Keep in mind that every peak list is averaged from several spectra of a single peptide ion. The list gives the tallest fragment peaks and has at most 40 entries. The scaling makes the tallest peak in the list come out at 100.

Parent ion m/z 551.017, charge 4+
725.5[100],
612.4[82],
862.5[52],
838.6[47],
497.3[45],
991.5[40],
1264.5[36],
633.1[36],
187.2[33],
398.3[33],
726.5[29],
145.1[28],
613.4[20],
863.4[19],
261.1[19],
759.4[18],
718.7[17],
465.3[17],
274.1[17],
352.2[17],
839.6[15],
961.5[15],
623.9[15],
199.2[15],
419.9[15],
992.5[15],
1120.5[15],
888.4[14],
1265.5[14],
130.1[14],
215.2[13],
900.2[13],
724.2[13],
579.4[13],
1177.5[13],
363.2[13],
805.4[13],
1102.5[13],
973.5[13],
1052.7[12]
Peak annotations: y1-17 130.1, b2 145.1, y2 261.1, b3 274.1, y6^2 363.2, y3 398.3, y7^2 419.9, y4 497.3, y5 612.4, y5 13C 613.4, b12-18^2 623.9, b12^2 633.1, y6 725.5, y6 13C 726.5, y7 838.6, y7 13C 839.6, y15-18^2 862.5, y16^2 900.2, y9 1052.7, b12 1264.5, b12 13C 1265.5
Putative peptide: SGEEGGDRDFVDVLLDVHNK
Confidence: 0.99
Next best: n/a
Calculated mass: 2200.0396 Da

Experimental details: Sample origin: Zea mays. Fragmented by HCD. Fragment m/z values are accurate only to about 0.5.